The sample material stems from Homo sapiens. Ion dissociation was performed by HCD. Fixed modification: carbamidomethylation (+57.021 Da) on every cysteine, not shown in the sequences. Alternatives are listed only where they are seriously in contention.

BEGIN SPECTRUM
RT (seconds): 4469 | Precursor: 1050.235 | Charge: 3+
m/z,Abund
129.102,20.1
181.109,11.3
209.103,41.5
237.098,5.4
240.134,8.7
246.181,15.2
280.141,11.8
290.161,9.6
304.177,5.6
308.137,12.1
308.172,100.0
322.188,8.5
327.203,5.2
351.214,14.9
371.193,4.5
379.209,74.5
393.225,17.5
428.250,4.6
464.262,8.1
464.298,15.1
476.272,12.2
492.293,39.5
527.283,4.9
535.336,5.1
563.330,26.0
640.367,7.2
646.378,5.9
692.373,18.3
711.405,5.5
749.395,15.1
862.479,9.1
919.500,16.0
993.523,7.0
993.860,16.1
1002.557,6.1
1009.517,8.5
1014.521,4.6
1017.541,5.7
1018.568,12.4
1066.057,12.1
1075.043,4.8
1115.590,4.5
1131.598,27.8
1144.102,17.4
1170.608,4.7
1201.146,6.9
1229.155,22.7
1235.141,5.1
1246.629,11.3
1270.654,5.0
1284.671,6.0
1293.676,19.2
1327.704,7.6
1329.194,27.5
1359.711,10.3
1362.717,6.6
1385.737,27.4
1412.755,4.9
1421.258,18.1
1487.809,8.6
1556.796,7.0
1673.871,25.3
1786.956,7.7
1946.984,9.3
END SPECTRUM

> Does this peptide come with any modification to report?
No.

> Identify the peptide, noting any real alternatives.
1. VAHALAEGLGVIACIGEKLDEREAGITEKV (prob. 99%)

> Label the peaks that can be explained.
| m/z | ion |
|---|---|
| 246.18 | y2+ |
| 476.27 | y4+ |
| 646.38 | y6+ |
| 1002.56 | y9+ |
| 1131.60 | y10+ |
| 1246.63 | y11+ |
| 1359.71 | y12+ |
| 1487.81 | y13+ |
| 1673.87 | y15+ |
| 1786.96 | y16+ |
| 1946.98 | y17+ |
| 1009.52 | y18++ |
| 1066.06 | y19++ |
| 1115.59 | y20++ |
| 1144.10 | y21++ |
| 1229.16 | y23++ |
| 1293.68 | y24++ |
| 1329.19 | y25++ |
| 1385.74 | y26++ |
| 1421.26 | y27++ |
| 993.52 | y28+++ |
| 308.17 | b3+ |
| 379.21 | b4+ |
| 492.29 | b5+ |
| 563.33 | b6+ |
| 692.37 | b7+ |
| 749.40 | b8+ |
| 862.48 | b9+ |
| 919.50 | b10+ |
| 1018.57 | b11+ |
| 1362.72 | b14+ |
| 1284.67 | y24-H2O++ |
| 1412.76 | y27-NH3++ |
| 290.16 | b3-H2O+ |
| 351.21 | a4+ |
| 464.30 | a5+ |
| 535.34 | a6+ |
| 181.11 | internal AH-CO |
| 209.10 | internal AH |
| 280.14 | internal AHA |
| 322.19 | internal HAL |
| 327.20 | internal GLGV |
| 371.19 | internal LAEG |
| 393.23 | internal AHAL |
| 428.25 | internal IGEK |
| 993.86 | y28+++ iso1 |